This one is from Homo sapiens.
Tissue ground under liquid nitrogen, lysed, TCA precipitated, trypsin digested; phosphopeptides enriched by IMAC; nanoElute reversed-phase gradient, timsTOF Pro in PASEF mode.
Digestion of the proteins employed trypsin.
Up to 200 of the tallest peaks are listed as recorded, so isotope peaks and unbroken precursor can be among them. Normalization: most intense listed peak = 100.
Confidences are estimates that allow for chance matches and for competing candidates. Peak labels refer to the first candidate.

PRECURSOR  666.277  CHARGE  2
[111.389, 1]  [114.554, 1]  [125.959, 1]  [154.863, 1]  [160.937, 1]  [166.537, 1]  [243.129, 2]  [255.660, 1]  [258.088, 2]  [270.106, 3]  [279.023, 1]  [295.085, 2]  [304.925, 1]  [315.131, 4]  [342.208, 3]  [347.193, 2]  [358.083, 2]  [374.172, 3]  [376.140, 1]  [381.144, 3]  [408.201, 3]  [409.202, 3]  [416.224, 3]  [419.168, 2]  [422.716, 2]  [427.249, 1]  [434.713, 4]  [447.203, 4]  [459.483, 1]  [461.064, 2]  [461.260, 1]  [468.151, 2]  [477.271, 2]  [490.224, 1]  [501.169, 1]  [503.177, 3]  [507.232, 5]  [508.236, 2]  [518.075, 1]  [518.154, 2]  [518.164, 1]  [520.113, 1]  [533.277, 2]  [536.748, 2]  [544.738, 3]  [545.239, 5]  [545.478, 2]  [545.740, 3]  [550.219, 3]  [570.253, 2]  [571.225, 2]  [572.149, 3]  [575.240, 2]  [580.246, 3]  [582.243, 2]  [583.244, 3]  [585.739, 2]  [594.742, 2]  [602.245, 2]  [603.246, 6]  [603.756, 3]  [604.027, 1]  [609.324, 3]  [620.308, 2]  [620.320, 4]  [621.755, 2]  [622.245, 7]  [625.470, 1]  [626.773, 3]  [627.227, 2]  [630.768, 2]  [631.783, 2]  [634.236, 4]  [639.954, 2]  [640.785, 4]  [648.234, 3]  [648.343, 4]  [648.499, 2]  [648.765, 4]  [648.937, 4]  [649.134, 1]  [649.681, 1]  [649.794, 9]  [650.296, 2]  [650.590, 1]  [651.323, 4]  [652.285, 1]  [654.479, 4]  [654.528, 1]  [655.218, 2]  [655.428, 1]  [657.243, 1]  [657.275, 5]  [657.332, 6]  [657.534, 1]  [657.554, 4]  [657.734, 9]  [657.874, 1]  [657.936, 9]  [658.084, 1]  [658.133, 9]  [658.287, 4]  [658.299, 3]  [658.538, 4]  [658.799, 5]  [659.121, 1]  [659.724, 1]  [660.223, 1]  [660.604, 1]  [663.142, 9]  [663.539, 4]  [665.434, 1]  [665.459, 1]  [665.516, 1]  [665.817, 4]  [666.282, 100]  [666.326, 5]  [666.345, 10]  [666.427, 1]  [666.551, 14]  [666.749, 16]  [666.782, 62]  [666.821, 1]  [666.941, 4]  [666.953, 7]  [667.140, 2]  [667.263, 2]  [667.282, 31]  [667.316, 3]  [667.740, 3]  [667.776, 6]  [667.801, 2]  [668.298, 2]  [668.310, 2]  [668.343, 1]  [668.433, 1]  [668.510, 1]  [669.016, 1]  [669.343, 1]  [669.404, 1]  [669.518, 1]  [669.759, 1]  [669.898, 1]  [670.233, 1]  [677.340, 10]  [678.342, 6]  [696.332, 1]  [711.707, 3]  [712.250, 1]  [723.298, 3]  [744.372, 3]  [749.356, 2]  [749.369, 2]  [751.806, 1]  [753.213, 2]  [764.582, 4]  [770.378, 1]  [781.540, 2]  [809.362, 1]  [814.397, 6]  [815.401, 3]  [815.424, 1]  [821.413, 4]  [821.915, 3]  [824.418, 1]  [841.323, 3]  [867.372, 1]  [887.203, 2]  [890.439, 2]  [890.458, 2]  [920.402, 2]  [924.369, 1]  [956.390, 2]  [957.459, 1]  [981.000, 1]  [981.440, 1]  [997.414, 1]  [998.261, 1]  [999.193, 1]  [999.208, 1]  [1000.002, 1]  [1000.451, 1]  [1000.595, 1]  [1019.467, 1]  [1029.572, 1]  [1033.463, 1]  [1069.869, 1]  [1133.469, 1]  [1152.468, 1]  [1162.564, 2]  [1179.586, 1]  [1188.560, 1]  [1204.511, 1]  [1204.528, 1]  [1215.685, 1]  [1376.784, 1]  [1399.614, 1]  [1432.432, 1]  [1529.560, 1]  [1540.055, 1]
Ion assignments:
419.168	y3-NH3
507.232	y4
508.236	y4 M+1
518.164	b6
544.738	y10 2+
602.245	y11 2+
620.320	y5
621.755	y12-H2O 2+
622.245	y12-NH3 2+
627.227	a7
630.768	y12 2+
655.218	b7
657.275	precursor-H2O 2+
666.282	precursor 2+
677.340	y6
678.342	y6 M+1
712.250	b8
814.397	y7
815.401	y7 M+1
997.414	b11
Best match: AGN(deam)GGC(cam)HGLATC(cam)R, very strong
Modifications: deamidation on N3, carbamidomethylation on C6 and carbamidomethylation on C12
Calculated monoisotopic mass: 1330.5507 Da
Explained intensity: 25%
Bonds covered: 8 of 12
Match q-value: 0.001
Taxon: Homo sapiens
Precursor neutral mass: 1330.539 Da
Residues the ladder does not order: G4-C6, A10-T11, C12-R13